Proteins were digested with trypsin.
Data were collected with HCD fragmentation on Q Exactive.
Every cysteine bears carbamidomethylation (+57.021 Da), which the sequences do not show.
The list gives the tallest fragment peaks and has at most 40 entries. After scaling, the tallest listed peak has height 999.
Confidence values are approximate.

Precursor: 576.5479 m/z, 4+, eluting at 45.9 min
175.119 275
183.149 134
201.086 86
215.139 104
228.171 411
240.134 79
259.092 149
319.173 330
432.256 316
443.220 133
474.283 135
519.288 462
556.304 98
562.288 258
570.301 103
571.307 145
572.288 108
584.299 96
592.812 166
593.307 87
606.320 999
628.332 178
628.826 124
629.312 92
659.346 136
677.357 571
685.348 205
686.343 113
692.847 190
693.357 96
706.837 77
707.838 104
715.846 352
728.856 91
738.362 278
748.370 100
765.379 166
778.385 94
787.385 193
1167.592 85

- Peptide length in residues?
  Residue count: 21.

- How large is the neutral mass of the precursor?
  The neutral mass is 2302.162 Da, from (m/z − 1.00728) × 4.

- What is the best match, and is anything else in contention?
  KQADLEKEELAEELASSLSGR (almost certain)

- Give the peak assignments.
    175.119 y1
  319.173 y3
  432.256 y4
  519.288 y5
  606.320 y6
  677.357 y7
  443.220 b4
  556.304 b5
  685.348 b6
  592.812 b10 2+
  628.332 b11 2+
  692.847 b12 2+
  659.346 y7-H2O
  240.134 b2-NH3
  1167.592 b10-NH3
  584.299 b10-NH3 2+
  748.370 b13-H2O 2+
  572.288 p-NH3 4+
  201.086 int(AE)
  259.092 int(EE)

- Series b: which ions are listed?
  b4, b5, b6, b10, b11 and b12.